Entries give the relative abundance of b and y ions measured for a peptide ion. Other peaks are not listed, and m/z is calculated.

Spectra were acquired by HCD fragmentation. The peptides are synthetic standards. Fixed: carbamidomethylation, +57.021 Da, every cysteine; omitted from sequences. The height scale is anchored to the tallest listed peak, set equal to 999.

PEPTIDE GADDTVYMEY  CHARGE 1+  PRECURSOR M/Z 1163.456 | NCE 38
m/z 605.228 (I=178) [y4],
m/z 559.236 (I=190) [b6],
m/z 460.167 (I=799) [b5],
m/z 359.120 (I=977) [b4],
m/z 244.093 (I=999) [b3],
m/z 182.081 (I=385) [y1],
m/z 129.066 (I=700) [b2]

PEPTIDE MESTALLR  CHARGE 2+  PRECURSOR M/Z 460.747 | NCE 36
m/z 789.446 (I=395) [y7],
m/z 660.404 (I=999) [y6],
m/z 573.372 (I=174) [y5],
m/z 472.324 (I=197) [y4],
m/z 401.287 (I=109) [y3],
m/z 348.122 (I=22) [b3],
m/z 288.203 (I=85) [y2],
m/z 261.090 (I=179) [b2],
m/z 175.119 (I=313) [y1]

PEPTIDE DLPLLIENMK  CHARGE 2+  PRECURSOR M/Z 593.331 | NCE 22
m/z 1039.549 (I=21) [b9],
m/z 957.544 (I=159) [y8],
m/z 860.491 (I=15) [y7],
m/z 747.407 (I=74) [y6],
m/z 634.323 (I=78) [y5],
m/z 552.339 (I=25) [b5],
m/z 521.239 (I=25) [y4],
m/z 479.276 (I=999) [y8 2+],
m/z 439.255 (I=35) [b4],
m/z 392.196 (I=25) [y3],
m/z 326.171 (I=25) [b3],
m/z 229.118 (I=76) [b2],
m/z 147.113 (I=20) [y1]

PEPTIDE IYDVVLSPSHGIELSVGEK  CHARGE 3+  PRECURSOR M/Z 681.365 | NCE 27
m/z 1551.838 (I=3) [y15],
m/z 1452.769 (I=15) [y14],
m/z 1339.685 (I=61) [y13],
m/z 1252.653 (I=105) [y12],
m/z 1155.600 (I=15) [y11],
m/z 1068.568 (I=17) [y10],
m/z 965.002 (I=267) [y18 2+],
m/z 931.509 (I=69) [y9],
m/z 883.970 (I=905) [b17 2+],
m/z 883.470 (I=999) [y17 2+],
m/z 874.488 (I=47) [y8],
m/z 825.957 (I=275) [y16 2+],
m/z 790.435 (I=6) [b7],
m/z 776.422 (I=650) [y15 2+],
m/z 762.409 (I=10) [b14 2+],
m/z 761.404 (I=30) [y7],
m/z 726.888 (I=521) [y14 2+],
m/z 703.403 (I=20) [b6],
m/z 670.346 (I=454) [y13 2+],
m/z 632.361 (I=29) [y6],
m/z 626.830 (I=351) [y12 2+],
m/z 590.318 (I=74) [b5],
m/z 578.304 (I=31) [y11 2+],
m/z 534.788 (I=48) [y10 2+],
m/z 519.277 (I=28) [y5],
m/z 491.250 (I=133) [b4],
m/z 432.245 (I=22) [y4],
m/z 392.182 (I=392) [b3],
m/z 333.177 (I=53) [y3],
m/z 277.155 (I=257) [b2],
m/z 276.155 (I=8) [y2],
m/z 147.113 (I=23) [y1]

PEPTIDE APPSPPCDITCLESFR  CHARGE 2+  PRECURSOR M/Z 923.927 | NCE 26
m/z 1678.756 (I=84) [y14],
m/z 1581.704 (I=19) [y13],
m/z 1494.672 (I=132) [y12],
m/z 1438.634 (I=4) [b13],
m/z 1397.619 (I=52) [y11],
m/z 1309.592 (I=4) [b12],
m/z 1300.566 (I=4) [y10],
m/z 1140.535 (I=11) [y9],
m/z 1036.477 (I=3) [b10],
m/z 1025.508 (I=36) [y8],
m/z 935.429 (I=15) [b9],
m/z 912.424 (I=32) [y7],
m/z 888.408 (I=654) [y15 2+],
m/z 839.882 (I=184) [y14 2+],
m/z 822.345 (I=11) [b8],
m/z 811.377 (I=14) [y6],
m/z 791.355 (I=19) [y13 2+],
m/z 747.839 (I=999) [y12 2+],
m/z 699.313 (I=17) [y11 2+],
m/z 651.346 (I=5) [y5],
m/z 650.787 (I=3) [y10 2+],
m/z 538.262 (I=14) [y4],
m/z 450.235 (I=36) [b5],
m/z 409.219 (I=32) [y3],
m/z 353.182 (I=182) [b4],
m/z 322.187 (I=4) [y2],
m/z 266.150 (I=44) [b3],
m/z 175.119 (I=9) [y1],
m/z 169.097 (I=167) [b2]